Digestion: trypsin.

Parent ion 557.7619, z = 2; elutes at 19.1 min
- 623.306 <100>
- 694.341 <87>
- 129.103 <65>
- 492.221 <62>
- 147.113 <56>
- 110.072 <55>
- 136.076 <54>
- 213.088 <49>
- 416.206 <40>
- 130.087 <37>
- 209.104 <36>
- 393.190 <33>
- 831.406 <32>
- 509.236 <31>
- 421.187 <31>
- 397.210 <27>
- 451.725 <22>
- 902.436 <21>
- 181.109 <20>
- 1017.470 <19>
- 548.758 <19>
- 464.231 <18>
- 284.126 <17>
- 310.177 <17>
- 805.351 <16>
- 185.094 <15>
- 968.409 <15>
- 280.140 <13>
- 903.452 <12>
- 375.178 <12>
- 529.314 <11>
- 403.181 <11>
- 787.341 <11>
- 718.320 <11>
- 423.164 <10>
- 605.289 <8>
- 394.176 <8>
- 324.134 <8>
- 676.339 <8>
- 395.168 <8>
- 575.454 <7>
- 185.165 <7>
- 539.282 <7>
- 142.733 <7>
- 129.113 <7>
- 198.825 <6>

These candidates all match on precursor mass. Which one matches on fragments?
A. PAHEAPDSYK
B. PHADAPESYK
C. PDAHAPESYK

PDAHAPESYK, candidate C. For the b and y ions, the match counts are 9 for A, 13 for B and 19 for C.

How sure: secure, 99%
Peak labels: {"110.072": "immonium H", "129.103": "y1-H2O", "130.087": "y1-NH3", "136.076": "immonium Y", "147.113": "y1", "181.109": "int. AH-CO", "185.094": "a2", "209.104": "int. AH", "213.088": "b2", "280.140": "int. AHA", "284.126": "b3", "310.177": "y2", "324.134": "int. DAH", "393.190": "a4", "394.176": "b8-H2O 2+", "395.168": "int. DAHA", "397.210": "y3", "403.181": "b8 2+", "416.206": "y7 2+", "421.187": "b4", "451.725": "y8 2+", "464.231": "a5", "492.221": "b5", "509.236": "y9 2+", "548.758": "p-H2O 2+", "605.289": "y5-H2O", "623.306": "y5", "676.339": "y6-H2O", "694.341": "y6", "718.320": "b7", "787.341": "b8-H2O", "805.351": "b8", "831.406": "y7", "902.436": "y8", "968.409": "b9", "1017.470": "y9"}